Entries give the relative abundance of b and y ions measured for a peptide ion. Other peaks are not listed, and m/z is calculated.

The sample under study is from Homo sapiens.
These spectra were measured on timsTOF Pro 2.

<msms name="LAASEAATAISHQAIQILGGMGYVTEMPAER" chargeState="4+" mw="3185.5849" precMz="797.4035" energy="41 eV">
<mz_values>256.166 343.198 375.199 472.240 472.251 543.277 603.292 614.314 661.839 699.313 715.362 718.381 732.334 755.855 782.410 786.399 812.397 833.382 838.952 895.494 924.005 932.451 952.515 1046.546 1095.514 1123.574 1152.535 1251.633 1283.576 1322.665 1322.670 1340.597 1397.619 1406.704 1435.754 1563.812 1676.897</mz_values>
<intensity_values>34 55 23 30 92 47 98 46 60 52 36 95 62 34 100 26 31 98 52 43 38 67 67 45 36 30 15 22 28 30 46 20 30 49 22 18 21</intensity_values>
<ion>"b3" "b4" "y3" "b5" "y4" "b6" "y5" "b7" "b14^2" "y13^2" "b8" "b15^2" "y6" "y14^2" "b16^2" "b9" "y15^2" "y7" "b17^2" "b18^2" "b19^2" "y8" "b20^2" "b22^2" "y9" "b12" "y10" "b13" "y11" "y25^2" "b14" "y12" "y13" "b28^2" "b15" "b16" "b17"</ion>
</msms>

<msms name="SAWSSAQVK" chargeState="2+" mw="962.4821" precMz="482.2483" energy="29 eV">
<mz_values>345.156 374.240 432.188 445.277 532.309 619.341 718.315 805.420 876.457</mz_values>
<intensity_values>40 83 48 75 100 63 57 46 59</intensity_values>
<ion>"b3" "y3" "b4" "y4" "y5" "y6" "b7" "y7" "y8"</ion>
</msms>

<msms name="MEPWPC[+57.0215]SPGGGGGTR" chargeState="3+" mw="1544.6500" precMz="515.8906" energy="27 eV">
<mz_values>329.667 333.188 358.143 641.275 658.327 707.812 888.338 905.389</mz_values>
<intensity_values>93 62 81 100 39 9 64 19</intensity_values>
<ion>"y8^2" "y3" "b3" "b5" "y8" "y14^2" "b7" "y10"</ion>
</msms>

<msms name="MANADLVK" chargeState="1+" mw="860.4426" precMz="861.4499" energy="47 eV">
<mz_values>246.181 359.265 388.165 503.192 545.329 616.276 659.372 715.344 730.409</mz_values>
<intensity_values>46 65 51 63 59 100 74 54 51</intensity_values>
<ion>"y2" "y3" "b4" "b5" "y5" "b6" "y6" "b7" "y7"</ion>
</msms>

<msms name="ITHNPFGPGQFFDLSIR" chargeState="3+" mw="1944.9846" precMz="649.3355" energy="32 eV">
<mz_values>215.139 288.203 352.198 355.685 375.235 375.711 384.195 432.722 449.245 461.233 466.241 488.319 513.274 525.262 541.785 563.294 590.311 598.796 603.346 618.822 672.330 692.356 710.362 729.844 740.883 750.414 767.383 797.904 864.436 866.434 886.444 897.483 916.958 921.458 1025.542 1049.516 1082.563 1179.616 1196.585 1236.637</mz_values>
<intensity_values>4 3 3 6 2 7 9 6 9 5 26 47 10 9 6 3 18 19 77 9 7 5 21 4 4 100 42 7 3 9 2 57 4 15 11 14 8 3 3 3</intensity_values>
<ion>"b2" "y2" "b3" "b6^2" "y3" "y6^2" "b7^2" "b8^2" "y7^2" "b9^2" "b4" "y4" "y8^2" "b10^2" "y9^2" "b5" "y10^2" "b11^2" "y5" "y11^2" "b12^2" "y12^2" "b6" "b13^2" "y13^2" "y6" "b7" "y14^2" "b8" "y15^2" "b16^2" "y7" "y16^2" "b9" "y8" "b10" "y9" "y10" "b11" "y11"</ion>
</msms>

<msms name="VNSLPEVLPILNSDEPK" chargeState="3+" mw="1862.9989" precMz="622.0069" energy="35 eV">
<mz_values>506.769 575.267 640.330 689.310 739.398 802.394 915.478 1012.531</mz_values>
<intensity_values>64 60 65 68 100 13 80 32</intensity_values>
<ion>"y9^2" "y5" "b6" "y6" "b7" "y7" "y8" "y9"</ion>
</msms>

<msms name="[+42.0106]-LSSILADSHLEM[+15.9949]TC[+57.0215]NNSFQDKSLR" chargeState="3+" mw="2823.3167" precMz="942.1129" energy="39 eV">
<mz_values>483.748 604.805 604.812 746.416 808.861 808.868 873.383 922.911 966.427 966.489 1079.573 1135.002 1191.544 1208.602 1208.616</mz_values>
<intensity_values>35 58 69 48 100 44 95 35 17 37 35 54 15 62 42</intensity_values>
<ion>"b9^2" "y10^2" "b11^2" "y6" "y13^2" "b14^2" "y14^2" "b16^2" "b17^2" "b9" "b10" "y19^2" "y20^2" "y10" "b11"</ion>
</msms>

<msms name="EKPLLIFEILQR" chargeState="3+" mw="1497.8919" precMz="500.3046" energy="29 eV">
<mz_values>258.145 303.178 355.198 403.232 416.262 468.282 516.316 529.346 581.366 658.388 694.450 805.457 841.518 918.541 970.561</mz_values>
<intensity_values>4 51 42 34 99 23 29 100 70 92 38 54 29 26 37</intensity_values>
<ion>"b2" "y2" "b3" "y6^2" "y3" "b4" "y8^2" "y4" "b5" "y5" "b6" "y6" "b7" "y7" "b8"</ion>
</msms>

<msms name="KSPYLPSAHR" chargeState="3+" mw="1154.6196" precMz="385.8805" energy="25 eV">
<mz_values>284.154 295.171 312.178 313.187 383.215 470.247 470.754 476.250 567.300 589.334 680.384 843.447 844.456</mz_values>
<intensity_values>81 56 50 57 25 100 70 50 87 31 23 63 26</intensity_values>
<ion>"y5^2" "b5^2" "y2" "b3" "y3" "y4" "y8^2" "b4" "y5" "b5" "y6" "y7" "b8"</ion>
</msms>

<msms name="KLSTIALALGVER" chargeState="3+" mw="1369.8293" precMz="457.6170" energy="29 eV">
<mz_values>304.162 403.230 430.266 460.251 543.350 573.336 614.387 644.373 727.471 757.457 798.508 828.494</mz_values>
<intensity_values>27 48 58 51 29 100 53 50 30 33 37 96</intensity_values>
<ion>"y2" "y3" "b4" "y4" "b5" "y5" "b6" "y6" "b7" "y7" "b8" "y8"</ion>
</msms>

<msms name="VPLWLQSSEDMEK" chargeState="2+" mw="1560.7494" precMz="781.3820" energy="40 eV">
<mz_values>276.155 310.213 407.196 496.292 522.223 609.376 651.265 737.434 738.297 825.329 953.388 1040.541 1066.472 1155.568 1252.551 1365.635 1415.651 1462.688</mz_values>
<intensity_values>64 72 20 44 62 45 24 25 100 79 65 20 78 45 64 66 21 22</intensity_values>
<ion>"y2" "b3" "y3" "b4" "y4" "b5" "y5" "b6" "y6" "y7" "y8" "b9" "y9" "b10" "y10" "y11" "b12" "y12"</ion>
</msms>